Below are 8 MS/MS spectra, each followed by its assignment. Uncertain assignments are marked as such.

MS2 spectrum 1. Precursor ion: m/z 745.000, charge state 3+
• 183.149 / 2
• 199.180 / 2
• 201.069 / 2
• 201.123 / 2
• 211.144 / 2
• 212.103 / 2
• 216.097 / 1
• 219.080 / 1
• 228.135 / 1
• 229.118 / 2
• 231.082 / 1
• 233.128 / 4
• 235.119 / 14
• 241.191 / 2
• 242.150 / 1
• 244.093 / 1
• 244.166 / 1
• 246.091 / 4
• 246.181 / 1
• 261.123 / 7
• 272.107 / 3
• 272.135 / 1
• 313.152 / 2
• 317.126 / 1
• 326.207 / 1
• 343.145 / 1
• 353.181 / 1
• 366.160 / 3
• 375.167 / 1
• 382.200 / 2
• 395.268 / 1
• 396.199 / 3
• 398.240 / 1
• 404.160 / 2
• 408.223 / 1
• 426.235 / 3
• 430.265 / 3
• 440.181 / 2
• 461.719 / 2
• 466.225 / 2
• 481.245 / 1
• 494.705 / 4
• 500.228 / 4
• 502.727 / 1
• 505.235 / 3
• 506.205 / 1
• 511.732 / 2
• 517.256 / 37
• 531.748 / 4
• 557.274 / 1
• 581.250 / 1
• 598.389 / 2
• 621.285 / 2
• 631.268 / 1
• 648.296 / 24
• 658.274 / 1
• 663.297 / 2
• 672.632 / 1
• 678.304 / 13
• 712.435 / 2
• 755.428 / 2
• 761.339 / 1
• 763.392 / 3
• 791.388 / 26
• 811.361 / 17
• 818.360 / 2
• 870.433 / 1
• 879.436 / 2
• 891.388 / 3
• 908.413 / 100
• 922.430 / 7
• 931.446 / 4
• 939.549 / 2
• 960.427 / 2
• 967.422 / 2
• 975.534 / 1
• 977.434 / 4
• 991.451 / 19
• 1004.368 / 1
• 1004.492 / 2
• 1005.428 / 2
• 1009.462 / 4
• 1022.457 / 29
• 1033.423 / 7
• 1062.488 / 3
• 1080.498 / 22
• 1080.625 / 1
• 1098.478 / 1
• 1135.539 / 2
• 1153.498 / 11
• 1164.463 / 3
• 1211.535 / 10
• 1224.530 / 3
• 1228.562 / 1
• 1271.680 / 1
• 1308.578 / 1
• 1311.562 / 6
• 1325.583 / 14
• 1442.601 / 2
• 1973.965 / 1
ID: PHMPSAGIMSAMNPYMPMNR 99%
Interpreted peaks: 201.069 is int MS-H2O; 212.103 is int NP; 216.097 is int SAG; 219.080 is int MS; 233.128 is int PY-CO; 235.119 is b(2)+; 242.150 is int AGI; 246.091 is int MN; 261.123 is int PY; 272.135 is y(2)-NH3+; 313.152 is int PSAG; 317.126 is int AMN; 343.145 is int MNP; 366.160 is b(3)+; 375.167 is int NPY; 396.199 is b(8)++; 404.160 is int SAMN; 426.235 is int PSAGI; 461.719 is b(9)++; 500.228 is y(4)-NH3+; 505.235 is b(10)++; 506.205 is int MNPY; 511.732 is y(8)++; 517.256 is y(4)+; 531.748 is b(11)-H2O++; 557.274 is int PSAGIM; 621.285 is b(6)+; 631.268 is y(5)-NH3+; 648.296 is y(5)+; 663.297 is b(13)++; 678.304 is b(7)+; 763.392 is a(8)+; 791.388 is b(8)+; 811.361 is y(6)+; 891.388 is y(7)-NH3+; 908.413 is y(7)+; 922.430 is b(9)+; 991.451 is b(10)-H2O+; 1005.428 is y(8)-NH3+; 1009.462 is b(10)+; 1022.457 is y(8)+; 1062.488 is b(11)-H2O+; 1080.498 is b(11)+; 1153.498 is y(9)+; 1211.535 is b(12)+; 1224.530 is y(10)+; 1311.562 is y(11)+; 1325.583 is b(13)+; 1442.601 is y(12)+

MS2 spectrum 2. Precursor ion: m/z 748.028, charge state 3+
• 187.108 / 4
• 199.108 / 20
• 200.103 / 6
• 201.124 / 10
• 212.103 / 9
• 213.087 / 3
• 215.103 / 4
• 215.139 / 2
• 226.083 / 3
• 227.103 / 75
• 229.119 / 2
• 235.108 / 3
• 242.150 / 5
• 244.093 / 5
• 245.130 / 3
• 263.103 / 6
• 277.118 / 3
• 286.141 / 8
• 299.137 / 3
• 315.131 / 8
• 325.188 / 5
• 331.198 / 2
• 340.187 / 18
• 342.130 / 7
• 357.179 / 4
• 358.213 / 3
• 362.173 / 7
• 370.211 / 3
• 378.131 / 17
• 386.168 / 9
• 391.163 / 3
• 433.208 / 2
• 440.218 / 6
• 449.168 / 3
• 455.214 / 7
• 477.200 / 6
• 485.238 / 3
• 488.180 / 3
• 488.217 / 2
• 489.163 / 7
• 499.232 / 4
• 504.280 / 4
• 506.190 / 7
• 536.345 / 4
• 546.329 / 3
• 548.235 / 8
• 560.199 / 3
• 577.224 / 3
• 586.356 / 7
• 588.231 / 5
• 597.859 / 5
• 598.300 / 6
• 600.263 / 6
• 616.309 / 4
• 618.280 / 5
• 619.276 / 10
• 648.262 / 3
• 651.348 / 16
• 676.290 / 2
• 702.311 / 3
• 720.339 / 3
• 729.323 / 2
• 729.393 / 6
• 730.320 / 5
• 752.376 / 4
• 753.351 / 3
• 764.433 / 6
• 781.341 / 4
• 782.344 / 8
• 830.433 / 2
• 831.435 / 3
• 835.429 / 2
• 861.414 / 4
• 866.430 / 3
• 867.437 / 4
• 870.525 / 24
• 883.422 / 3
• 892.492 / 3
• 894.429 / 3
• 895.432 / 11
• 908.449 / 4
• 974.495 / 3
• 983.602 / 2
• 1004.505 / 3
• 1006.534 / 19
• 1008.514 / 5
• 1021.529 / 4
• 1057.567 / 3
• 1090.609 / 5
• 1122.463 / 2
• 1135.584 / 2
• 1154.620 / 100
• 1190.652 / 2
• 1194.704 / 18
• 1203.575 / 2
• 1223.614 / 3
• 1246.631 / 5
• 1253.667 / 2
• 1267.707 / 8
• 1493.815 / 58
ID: SLSGADDEFEAINQIFETVR via the M+1 peak 90%
Interpreted peaks: 201.124 is b(2)+; 358.213 is y(3)-NH3+; 504.280 is y(4)+; 651.348 is y(5)+; 764.433 is y(6)+; 892.492 is y(7)+; 1006.534 is y(8)+; 1122.463 is b(11)+; 1190.652 is y(10)+

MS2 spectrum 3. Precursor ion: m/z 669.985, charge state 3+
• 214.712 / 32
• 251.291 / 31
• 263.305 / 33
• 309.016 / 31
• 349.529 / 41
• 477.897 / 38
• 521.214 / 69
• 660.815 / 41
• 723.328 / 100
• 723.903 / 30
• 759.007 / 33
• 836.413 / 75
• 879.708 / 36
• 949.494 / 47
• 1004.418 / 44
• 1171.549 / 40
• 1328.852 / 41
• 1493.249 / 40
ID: QQPHHM(+15.99)DPAIISSSNSNK via the M+1 peak 60% / something else 40%
Interpreted peaks: 521.214 is b(9)-NH3++; 723.328 is y(7)+; 836.413 is y(8)+; 949.494 is y(9)+; 1171.549 is b(10)+

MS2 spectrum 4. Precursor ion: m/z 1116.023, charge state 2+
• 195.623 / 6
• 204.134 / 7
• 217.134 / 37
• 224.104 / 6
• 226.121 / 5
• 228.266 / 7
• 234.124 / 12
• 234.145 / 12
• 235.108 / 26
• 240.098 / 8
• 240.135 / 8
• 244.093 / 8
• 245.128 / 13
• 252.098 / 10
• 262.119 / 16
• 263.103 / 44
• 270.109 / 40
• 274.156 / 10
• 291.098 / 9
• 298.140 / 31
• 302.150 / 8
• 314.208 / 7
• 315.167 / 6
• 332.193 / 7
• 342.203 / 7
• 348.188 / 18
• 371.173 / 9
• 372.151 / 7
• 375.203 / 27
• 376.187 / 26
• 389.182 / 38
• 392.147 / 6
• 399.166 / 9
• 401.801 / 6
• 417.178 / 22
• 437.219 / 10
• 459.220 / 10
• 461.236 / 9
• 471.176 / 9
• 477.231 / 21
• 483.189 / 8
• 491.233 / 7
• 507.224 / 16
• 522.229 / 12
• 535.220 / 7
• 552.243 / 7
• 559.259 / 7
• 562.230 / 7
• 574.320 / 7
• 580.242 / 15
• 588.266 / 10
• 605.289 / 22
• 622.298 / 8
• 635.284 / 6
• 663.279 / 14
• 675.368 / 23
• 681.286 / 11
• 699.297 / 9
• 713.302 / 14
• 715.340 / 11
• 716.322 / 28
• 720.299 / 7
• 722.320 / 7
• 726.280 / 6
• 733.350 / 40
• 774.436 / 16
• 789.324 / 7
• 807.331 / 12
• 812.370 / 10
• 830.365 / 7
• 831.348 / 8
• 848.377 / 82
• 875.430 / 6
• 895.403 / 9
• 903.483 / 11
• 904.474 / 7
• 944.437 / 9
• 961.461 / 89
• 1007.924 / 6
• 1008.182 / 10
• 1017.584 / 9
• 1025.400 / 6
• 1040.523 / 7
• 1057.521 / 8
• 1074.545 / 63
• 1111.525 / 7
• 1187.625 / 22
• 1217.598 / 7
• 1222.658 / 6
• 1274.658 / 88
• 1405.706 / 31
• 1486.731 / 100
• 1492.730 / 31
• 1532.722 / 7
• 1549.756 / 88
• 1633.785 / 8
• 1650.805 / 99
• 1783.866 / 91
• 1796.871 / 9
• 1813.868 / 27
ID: DGPFYTGSMSLIIDQQENSK via the M+1 peak 99%
Interpreted peaks: 217.134 is int PF-CO; 234.145 is y(2)+; 244.093 is int DQ; 245.128 is int PF; 252.098 is b(3)-H2O+; 270.109 is b(3)+; 302.150 is int GPF; 314.208 is int SLI; 342.203 is int IID; 348.188 is y(3)+; 372.151 is int DQQ; 389.182 is a(4)+; 399.166 is b(4)-H2O+; 417.178 is b(4)+; 459.220 is y(4)-H2O+; 477.231 is y(4)+; 552.243 is a(5)+; 562.230 is b(5)-H2O+; 580.242 is b(5)+; 588.266 is y(5)-NH3+; 605.289 is y(5)+; 663.279 is b(6)-H2O+; 681.286 is b(6)+; 715.340 is y(6)-H2O+; 716.322 is y(6)-NH3+; 720.299 is b(7)-H2O+; 733.350 is y(6)+; 807.331 is b(8)-H2O+; 830.365 is y(7)-H2O+; 831.348 is y(7)-NH3+; 848.377 is y(7)+; 944.437 is y(8)-NH3+; 961.461 is y(8)+; 1025.400 is b(10)-H2O+; 1057.521 is y(9)-NH3+; 1074.545 is y(9)+; 1187.625 is y(10)+; 1274.658 is y(11)+; 1405.706 is y(12)+; 1492.730 is y(13)+; 1532.722 is y(14)-NH3+; 1549.756 is y(14)+; 1633.785 is y(15)-NH3+; 1650.805 is y(15)+; 1813.868 is y(16)+

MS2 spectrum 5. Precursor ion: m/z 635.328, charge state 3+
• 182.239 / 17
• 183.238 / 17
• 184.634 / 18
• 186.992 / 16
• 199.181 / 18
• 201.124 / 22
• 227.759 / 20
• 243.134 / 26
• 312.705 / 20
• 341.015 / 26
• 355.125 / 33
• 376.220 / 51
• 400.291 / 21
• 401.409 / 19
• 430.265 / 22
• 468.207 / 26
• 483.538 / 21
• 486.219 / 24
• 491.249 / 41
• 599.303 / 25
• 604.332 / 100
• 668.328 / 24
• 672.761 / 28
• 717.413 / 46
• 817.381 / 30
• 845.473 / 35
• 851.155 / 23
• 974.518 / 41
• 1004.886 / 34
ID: EENILMSIEQLLN(+0.98)GATK 99%
Interpreted peaks: 201.124 is int SI; 243.134 is int IE; 355.125 is b(3)-H2O+; 376.220 is y(4)+; 468.207 is b(4)-H2O+; 486.219 is b(4)+; 491.249 is y(5)+; 599.303 is b(5)+; 604.332 is y(6)+; 717.413 is y(7)+; 817.381 is b(7)+; 845.473 is y(8)+; 974.518 is y(9)+

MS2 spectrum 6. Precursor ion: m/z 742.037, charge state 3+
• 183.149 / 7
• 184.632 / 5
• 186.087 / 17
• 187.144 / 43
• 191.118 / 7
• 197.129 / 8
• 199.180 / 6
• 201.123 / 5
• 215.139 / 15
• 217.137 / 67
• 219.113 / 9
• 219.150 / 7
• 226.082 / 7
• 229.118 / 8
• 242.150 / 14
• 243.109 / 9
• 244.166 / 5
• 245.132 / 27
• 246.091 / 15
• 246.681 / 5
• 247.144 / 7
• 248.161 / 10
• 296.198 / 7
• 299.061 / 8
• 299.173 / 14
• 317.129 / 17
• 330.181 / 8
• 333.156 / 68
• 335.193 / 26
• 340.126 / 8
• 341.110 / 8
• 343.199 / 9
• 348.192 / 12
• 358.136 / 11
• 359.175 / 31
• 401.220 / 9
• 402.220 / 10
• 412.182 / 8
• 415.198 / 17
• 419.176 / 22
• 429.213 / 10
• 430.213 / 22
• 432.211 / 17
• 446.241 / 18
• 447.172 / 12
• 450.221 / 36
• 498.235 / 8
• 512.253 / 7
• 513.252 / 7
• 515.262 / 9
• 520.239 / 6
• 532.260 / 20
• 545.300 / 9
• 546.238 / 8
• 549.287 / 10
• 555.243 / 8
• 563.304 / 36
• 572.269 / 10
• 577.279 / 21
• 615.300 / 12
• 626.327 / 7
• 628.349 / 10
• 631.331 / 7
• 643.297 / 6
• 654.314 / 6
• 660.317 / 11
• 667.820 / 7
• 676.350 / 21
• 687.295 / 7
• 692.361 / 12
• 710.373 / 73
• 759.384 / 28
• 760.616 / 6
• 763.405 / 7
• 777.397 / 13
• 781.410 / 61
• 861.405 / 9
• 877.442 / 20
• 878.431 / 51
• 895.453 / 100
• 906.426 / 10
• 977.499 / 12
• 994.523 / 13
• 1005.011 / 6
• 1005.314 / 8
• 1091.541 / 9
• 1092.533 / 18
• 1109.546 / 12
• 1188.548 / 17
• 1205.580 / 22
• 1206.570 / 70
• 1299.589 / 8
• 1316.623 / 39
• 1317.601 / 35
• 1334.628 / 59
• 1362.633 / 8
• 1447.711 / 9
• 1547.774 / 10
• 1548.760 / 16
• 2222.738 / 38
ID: LMNAFVTIQN(-17.03)DVNAFIDSTK 70% / something else 30%
Interpreted peaks: 186.087 is int NA; 187.144 is int TI-CO; 191.118 is int AF-CO; 197.129 is int TI-H2O; 201.123 is int VT; 215.139 is int TI; 217.137 is a(2)+; 219.113 is int AF; 219.150 is int FV-CO; 226.082 is int QN(-17.03); 229.118 is int ID; 242.150 is int IQ; 245.132 is b(2)+; 246.091 is int MN; 247.144 is int FV; 248.161 is y(2)+; 317.129 is int MNA; 330.181 is int FVT-H2O; 333.156 is int NAF; 335.193 is y(3)+; 341.110 is int QN(-17.03)D; 343.199 is int TIQ; 348.192 is int FVT; 359.175 is b(3)+; 402.220 is a(4)+; 430.213 is b(4)+; 432.211 is y(4)-H2O+; 446.241 is int NAFI; 450.221 is y(4)+; 549.287 is a(5)+; 563.304 is y(5)+; 577.279 is b(5)+; 667.820 is y(12)++; 676.350 is b(6)+; 692.361 is y(6)-H2O+; 710.373 is y(6)+; 759.384 is b(7)-H2O+; 763.405 is y(7)-H2O+; 777.397 is b(7)+; 781.410 is y(7)+; 877.442 is y(8)-H2O+; 878.431 is y(8)-NH3+; 895.453 is y(8)+; 977.499 is y(9)-NH3+; 994.523 is y(9)+; 1091.541 is y(10)-H2O+; 1092.533 is y(10)-NH3+; 1109.546 is y(10)+; 1188.548 is y(11)-H2O+; 1206.570 is y(11)+; 1316.623 is y(12)-H2O+; 1317.601 is y(12)-NH3+; 1334.628 is y(12)+; 1447.711 is y(13)+; 1548.760 is y(14)+

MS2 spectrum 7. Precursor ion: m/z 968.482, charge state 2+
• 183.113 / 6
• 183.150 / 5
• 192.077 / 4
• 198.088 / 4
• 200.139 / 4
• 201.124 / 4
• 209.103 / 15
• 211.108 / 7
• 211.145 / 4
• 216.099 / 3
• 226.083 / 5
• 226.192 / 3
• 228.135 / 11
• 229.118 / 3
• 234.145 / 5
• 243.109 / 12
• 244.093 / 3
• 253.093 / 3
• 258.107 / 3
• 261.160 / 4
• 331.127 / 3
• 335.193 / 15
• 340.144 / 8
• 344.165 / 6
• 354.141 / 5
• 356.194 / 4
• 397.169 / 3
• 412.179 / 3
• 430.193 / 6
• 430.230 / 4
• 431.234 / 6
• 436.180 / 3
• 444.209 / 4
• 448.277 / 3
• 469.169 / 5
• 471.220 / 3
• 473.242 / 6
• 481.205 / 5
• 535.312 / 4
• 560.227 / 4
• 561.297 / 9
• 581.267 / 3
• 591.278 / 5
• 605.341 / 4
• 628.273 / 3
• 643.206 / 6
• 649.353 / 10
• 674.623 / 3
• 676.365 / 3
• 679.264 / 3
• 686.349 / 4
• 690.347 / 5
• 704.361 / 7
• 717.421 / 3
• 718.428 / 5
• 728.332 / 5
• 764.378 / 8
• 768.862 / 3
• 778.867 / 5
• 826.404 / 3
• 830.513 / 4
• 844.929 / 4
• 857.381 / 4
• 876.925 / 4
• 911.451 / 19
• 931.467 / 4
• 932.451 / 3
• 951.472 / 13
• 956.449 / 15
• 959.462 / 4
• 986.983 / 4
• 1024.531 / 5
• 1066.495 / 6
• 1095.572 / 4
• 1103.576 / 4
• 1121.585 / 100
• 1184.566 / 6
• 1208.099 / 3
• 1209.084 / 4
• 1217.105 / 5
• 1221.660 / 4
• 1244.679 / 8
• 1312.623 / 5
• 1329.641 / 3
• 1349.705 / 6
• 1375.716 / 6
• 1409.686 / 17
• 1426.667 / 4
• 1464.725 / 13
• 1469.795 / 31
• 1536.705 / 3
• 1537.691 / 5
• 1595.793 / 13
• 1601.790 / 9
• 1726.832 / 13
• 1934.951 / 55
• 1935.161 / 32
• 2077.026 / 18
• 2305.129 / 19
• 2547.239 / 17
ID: AHMGYMDEALAGLDTVIK via the M+1 peak 35% / something else 65%
Interpreted peaks: 209.103 is b(2)+; 340.144 is b(3)+; 397.169 is b(4)+; 560.227 is b(5)+; 932.451 is y(17)++; 959.462 is prec-NH3++; 1244.679 is y(12)+; 1375.716 is y(13)+; 1595.793 is y(15)+; 1726.832 is y(16)+

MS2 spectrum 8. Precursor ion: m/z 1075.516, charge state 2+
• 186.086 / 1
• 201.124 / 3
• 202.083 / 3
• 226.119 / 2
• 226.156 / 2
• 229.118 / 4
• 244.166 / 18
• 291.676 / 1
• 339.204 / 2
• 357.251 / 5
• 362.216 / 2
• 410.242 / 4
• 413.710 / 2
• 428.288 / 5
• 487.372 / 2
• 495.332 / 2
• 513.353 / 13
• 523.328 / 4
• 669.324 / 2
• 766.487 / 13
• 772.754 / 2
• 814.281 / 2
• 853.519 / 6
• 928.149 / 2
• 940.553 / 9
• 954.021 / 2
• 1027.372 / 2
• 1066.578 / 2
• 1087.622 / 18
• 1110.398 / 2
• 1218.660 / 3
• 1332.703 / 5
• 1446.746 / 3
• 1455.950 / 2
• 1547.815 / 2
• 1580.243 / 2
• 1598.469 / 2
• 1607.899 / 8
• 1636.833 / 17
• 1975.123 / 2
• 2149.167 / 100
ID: VESNGDTNNMFSSPAGLALPK via the M+1 peak 99%
Interpreted peaks: 201.124 is a(2)+; 226.119 is int PAG; 226.156 is y(2)-H2O+; 229.118 is b(2)+; 244.166 is y(2)+; 339.204 is int PAGL; 357.251 is y(3)+; 410.242 is int PAGLA; 428.288 is y(4)+; 523.328 is int PAGLAL; 766.487 is y(8)+; 853.519 is y(9)+; 940.553 is y(10)+; 1087.622 is y(11)+; 1218.660 is y(12)+; 1332.703 is y(13)+; 1446.746 is y(14)+

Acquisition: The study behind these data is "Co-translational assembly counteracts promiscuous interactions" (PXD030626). The sample was taken from Saccharomyces cerevisiae. Digestion enzyme: trypsin. The instrument used was Orbitrap Fusion Lumos. Processing: isotope clusters collapsed and converted to charge 1; other peaks left as measured.